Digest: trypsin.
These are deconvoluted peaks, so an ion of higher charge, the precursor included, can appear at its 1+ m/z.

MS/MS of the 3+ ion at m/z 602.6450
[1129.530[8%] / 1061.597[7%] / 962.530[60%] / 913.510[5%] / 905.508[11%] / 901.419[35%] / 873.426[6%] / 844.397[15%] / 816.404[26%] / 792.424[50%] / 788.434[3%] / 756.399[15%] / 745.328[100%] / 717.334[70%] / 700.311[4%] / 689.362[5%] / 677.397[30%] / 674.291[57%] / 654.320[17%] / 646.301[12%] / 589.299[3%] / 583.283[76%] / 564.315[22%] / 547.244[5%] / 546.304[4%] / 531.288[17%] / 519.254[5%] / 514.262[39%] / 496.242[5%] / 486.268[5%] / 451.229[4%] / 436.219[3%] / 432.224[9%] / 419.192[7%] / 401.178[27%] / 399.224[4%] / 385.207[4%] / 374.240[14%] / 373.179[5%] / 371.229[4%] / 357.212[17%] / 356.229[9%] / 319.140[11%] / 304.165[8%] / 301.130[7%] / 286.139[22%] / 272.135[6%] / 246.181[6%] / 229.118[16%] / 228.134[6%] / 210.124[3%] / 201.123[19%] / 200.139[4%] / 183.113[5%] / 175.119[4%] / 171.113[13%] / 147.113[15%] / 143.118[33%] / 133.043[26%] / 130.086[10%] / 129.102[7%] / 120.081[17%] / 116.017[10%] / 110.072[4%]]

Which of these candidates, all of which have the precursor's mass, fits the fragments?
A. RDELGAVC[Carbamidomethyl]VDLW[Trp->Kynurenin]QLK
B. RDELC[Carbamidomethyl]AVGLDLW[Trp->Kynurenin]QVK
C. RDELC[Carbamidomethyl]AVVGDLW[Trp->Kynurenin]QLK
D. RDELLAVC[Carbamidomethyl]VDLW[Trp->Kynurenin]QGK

Chosen: B (RDELC[Carbamidomethyl]AVGLDLW[Trp->Kynurenin]QVK).

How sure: fairly confident
Interpreted peaks: {"y1": 147.113, "y2": 246.181, "y3": 374.240, "y4": 564.315, "y5": 677.397, "y6": 792.424, "y7": 905.508, "y8": 962.530, "y9": 1061.597, "b2": 272.135, "b3": 401.178, "b4": 514.262, "b5": 674.291, "b6": 745.328, "b7": 844.397, "b8": 901.419, "b10": 1129.530, "y1-H2O": 129.102, "y1-NH3": 130.086, "y3-H2O": 356.229, "y3-NH3": 357.212, "y4-H2O": 546.304, "y14-H2O(2+)": 816.404, "a3": 373.179, "a4": 486.268, "a5": 646.301, "a6": 717.334, "a8": 873.426, "int(AV-CO)": 143.118, "int(AV)": 171.113, "int(QV-CO)": 200.139, "int(LD-CO)": 201.123, "int(QV)": 228.134, "int(LD)": 229.118, "int(GLD)": 286.139, "int(LW[Trp->Kynurenin])": 304.165, "int(W[Trp->Kynurenin]Q)": 319.140, "int(VGLD)": 385.207, "int(GLDL)": 399.224, "int(DLW[Trp->Kynurenin])": 419.192, "int(LW[Trp->Kynurenin]Q)": 432.224, "int(LW[Trp->Kynurenin]QV)": 531.288, "immonium C(cam)": 133.043}